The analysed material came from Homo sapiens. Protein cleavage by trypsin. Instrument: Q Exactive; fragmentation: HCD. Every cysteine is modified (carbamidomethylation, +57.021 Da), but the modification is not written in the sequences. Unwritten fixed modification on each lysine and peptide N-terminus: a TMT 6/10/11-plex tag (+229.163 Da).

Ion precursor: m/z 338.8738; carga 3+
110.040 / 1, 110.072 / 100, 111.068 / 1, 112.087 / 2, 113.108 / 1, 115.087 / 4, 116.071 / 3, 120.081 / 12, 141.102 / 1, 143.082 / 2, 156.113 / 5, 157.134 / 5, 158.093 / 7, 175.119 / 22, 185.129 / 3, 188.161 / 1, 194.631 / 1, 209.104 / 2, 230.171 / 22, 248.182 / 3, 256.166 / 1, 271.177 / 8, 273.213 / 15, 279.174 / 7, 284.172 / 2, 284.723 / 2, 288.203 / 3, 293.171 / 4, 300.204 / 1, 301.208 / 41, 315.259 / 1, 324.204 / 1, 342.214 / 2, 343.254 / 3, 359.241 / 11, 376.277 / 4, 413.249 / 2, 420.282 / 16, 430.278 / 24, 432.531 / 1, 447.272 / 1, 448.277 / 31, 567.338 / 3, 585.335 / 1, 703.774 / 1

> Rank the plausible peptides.
AFHAALR
Est. probability: 0.99

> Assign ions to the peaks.
imm. H = 110.07 | imm. R-NH3 = 112.09 | int(AA-CO) = 115.09 | imm. F = 120.08 | int(AA) = 143.08 | int(AL-CO) = 157.13 | y1-NH3 = 158.09 | y1 = 175.12 | int(AL) = 185.13 | int(HA) = 209.10 | intact tag = 230.17 | int(AAL) = 256.17 | y2-NH3 = 271.18 | a1 = 273.21 | y5++ = 284.17 | y2 = 288.20 | b3++ = 293.17 | b1 = 301.21 | y3-NH3 = 342.21 | y3 = 359.24 | y4-NH3 = 413.25 | a2 = 420.28 | y4 = 430.28 | b2 = 448.28 | y5 = 567.34 | b3 = 585.34

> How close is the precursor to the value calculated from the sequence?
By calculation the m/z is 338.8731, which means an error of +2.2 ppm.